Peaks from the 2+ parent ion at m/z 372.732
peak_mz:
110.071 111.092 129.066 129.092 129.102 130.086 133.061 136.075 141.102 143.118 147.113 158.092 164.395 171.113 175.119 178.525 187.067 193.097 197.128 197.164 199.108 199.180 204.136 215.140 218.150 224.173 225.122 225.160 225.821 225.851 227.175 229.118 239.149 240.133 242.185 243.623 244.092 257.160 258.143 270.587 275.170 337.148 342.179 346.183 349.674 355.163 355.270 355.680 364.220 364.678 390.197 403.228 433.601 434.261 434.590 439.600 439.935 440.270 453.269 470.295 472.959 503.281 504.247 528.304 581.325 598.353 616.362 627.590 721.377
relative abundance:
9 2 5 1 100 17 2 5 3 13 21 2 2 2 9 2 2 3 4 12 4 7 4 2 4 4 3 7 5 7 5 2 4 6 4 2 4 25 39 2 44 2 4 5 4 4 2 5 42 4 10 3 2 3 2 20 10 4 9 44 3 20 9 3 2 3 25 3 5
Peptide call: KLLEGGK - 65%
Interpreted peaks: 129.102 y1-18, 130.086 y1-17, 147.113 y1, 204.136 y2, 224.173 b2-18, 225.160 b2-17, 242.185 b2, 244.092 int. EGG, 355.270 b3, 364.220 precursor-17^2, 390.197 y4, 503.281 y5, 581.325 b6-17, 598.353 b6, 616.362 y6

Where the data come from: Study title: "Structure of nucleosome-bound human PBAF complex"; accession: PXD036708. Species sampled: Homo sapiens. Sample details: strain: Expi293F; material: purified recombinant PBAF complex bound to acetylated nucleosome; treatment: DSS cross-linking with ADP-BeF3. Proteolytic enzyme: trypsin. Run on Q Exactive, fragmented with HCD.